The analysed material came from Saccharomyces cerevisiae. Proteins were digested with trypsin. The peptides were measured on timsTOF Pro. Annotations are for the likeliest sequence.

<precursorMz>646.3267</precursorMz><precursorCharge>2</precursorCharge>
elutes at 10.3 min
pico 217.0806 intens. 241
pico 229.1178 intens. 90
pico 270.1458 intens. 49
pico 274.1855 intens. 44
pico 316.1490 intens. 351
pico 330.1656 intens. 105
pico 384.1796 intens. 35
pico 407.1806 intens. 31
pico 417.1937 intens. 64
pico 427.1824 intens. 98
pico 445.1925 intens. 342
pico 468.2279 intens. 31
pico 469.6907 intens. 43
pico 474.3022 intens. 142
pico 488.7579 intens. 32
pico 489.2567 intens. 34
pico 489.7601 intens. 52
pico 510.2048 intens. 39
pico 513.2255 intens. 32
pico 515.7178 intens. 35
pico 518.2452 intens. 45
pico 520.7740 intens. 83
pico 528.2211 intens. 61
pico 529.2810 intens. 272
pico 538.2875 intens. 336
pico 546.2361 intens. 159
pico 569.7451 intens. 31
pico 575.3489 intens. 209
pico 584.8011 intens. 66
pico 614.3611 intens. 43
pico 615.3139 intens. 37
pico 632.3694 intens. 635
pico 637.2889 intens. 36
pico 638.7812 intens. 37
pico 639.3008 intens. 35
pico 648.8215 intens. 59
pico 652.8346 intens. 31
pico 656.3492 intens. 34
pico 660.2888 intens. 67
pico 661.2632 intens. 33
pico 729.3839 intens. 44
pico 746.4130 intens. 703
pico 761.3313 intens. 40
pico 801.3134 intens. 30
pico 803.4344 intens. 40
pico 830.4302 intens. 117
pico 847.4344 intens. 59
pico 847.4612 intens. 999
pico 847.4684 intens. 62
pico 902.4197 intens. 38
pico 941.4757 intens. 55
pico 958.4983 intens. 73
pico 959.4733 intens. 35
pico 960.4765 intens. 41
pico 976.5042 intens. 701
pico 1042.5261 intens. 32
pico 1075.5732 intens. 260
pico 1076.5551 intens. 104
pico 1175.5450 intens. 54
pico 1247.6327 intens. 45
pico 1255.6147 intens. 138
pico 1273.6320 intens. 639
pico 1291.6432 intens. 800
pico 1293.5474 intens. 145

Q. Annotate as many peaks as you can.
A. {"217.0806": "b2", "229.1178": "EV internal", "274.1855": "y2", "316.1490": "b3", "330.1656": "VET internal", "417.1937": "a4", "427.1824": "b4-H2O", "445.1925": "b4", "474.3022": "y4", "488.7579": "y9²⁺", "489.2567": "y9²⁺ M+1", "518.2452": "a5", "528.2211": "b5-H2O", "529.2810": "y10-H2O²⁺", "538.2875": "y10²⁺", "546.2361": "b5", "575.3489": "y5", "614.3611": "y6-H2O", "632.3694": "y6", "660.2888": "b6", "729.3839": "y7-NH3", "746.4130": "y7", "801.3134": "b8-NH3", "830.4302": "y8-NH3", "847.4612": "y8", "958.4983": "y9-H2O", "959.4733": "y9-NH3", "960.4765": "y9-NH3 M+1", "976.5042": "y9", "1075.5732": "y10", "1291.6432": "precursor"}

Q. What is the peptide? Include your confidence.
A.
1. SEVETNGTSIVR (0.99)

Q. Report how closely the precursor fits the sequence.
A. The expected m/z is 646.3281, making the error -2.1 ppm.

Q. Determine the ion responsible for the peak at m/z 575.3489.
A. For m/z 575.3489, the assignment is y5: the last 5 residues (TSIVR), charge 1+.

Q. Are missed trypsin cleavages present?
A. Missed cleavages: none.